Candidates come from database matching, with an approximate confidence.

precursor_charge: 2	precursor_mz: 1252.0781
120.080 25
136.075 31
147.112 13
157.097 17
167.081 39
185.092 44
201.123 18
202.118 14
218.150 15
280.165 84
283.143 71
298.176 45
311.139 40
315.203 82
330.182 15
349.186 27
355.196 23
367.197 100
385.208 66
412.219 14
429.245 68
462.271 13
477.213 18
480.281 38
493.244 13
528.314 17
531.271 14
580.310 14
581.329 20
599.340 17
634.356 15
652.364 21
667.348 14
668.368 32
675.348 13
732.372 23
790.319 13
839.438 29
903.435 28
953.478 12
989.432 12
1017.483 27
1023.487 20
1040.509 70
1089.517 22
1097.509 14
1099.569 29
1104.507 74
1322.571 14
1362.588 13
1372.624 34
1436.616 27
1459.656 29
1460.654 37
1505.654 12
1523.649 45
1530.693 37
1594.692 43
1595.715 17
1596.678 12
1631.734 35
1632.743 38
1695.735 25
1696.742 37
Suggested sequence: FYPSLSITASGGW[+31.9898]SNGNGM[+15.9949]VNPAK [highly likely, 90%]
Precursor neutral mass: 2502.142 Da
Ion assignments: {"y1": 147.112, "y2": 218.150, "y3": 315.203, "y4": 429.245, "y5": 528.314, "y6": 675.348, "y7": 732.372, "y9": 903.435, "y10": 1017.483, "y11": 1104.507, "y12": 1322.571, "y14": 1436.616, "y15": 1523.649, "y16": 1594.692, "y17": 1695.735, "b2": 311.139, "y2-NH3": 201.123, "y3-NH3": 298.176, "y4-NH3": 412.219, "y7-CH4SO": 668.368, "y9-CH4SO": 839.438, "y10-CH4SO": 953.478, "y11-CH4SO": 1040.509, "y13-NH3": 1362.588, "y14-CH4SO": 1372.624, "y15-CH4SO": 1459.656, "y15-H2O": 1505.654, "y16-CH4SO": 1530.693, "y17-CH4SO": 1631.734, "b4-H2O": 477.213, "a2": 283.143, "internal-PS-CO": 157.097, "internal-PS-H2O": 167.081, "internal-PS": 185.092, "internal-PSLS": 385.208, "internal-PSLSIT": 599.340, "imm. F": 120.080, "imm. Y": 136.075, "y15-CH4SO isotope": 1460.654, "y17-CH4SO isotope": 1632.743, "y17 isotope": 1696.742}

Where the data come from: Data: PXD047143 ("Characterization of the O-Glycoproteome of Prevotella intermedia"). Sample species: Prevotella intermedia ATCC 25611 = DSM 20706. Experimental condition: strain: ATCC 25611. Cleaved with trypsin. MS used: Orbitrap Fusion Lumos.